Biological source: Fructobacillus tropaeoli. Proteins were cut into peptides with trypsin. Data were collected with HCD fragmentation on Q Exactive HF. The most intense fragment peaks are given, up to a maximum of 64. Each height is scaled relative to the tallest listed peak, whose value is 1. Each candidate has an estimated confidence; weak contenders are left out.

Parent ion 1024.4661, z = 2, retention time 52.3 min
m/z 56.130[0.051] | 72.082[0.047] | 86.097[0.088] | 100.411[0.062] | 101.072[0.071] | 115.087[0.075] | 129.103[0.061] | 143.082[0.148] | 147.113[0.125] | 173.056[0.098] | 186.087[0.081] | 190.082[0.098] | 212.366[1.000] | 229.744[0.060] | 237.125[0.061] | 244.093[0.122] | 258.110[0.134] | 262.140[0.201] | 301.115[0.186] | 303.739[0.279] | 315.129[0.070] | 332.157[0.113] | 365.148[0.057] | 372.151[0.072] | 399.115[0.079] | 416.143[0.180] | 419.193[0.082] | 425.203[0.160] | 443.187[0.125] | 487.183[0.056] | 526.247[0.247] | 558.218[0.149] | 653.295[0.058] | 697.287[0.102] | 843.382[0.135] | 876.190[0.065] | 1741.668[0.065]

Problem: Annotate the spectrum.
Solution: y4 526.247, y2 262.140, N(deam)GQ internal 301.115, N(deam)GQD internal 416.143, y3 425.203, b6 558.218, b2 143.082, y7 843.382, b3 258.110, b5 443.187, y1 147.113, AN(deam)G internal 244.093, PGYTYD internal 697.287, L/I immonium 86.097, PGYT internal 419.193, a2 115.087, AN(deam)GQ internal 372.151, Q immonium 101.072, b4 315.129, y1-H2O 129.103, b7-H2O 653.295, SNY internal 365.148, V immonium 72.082

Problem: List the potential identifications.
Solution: AAN(deam)GQDLSNYVAPGYTYDK
P(correct): 98%
Close rivals: none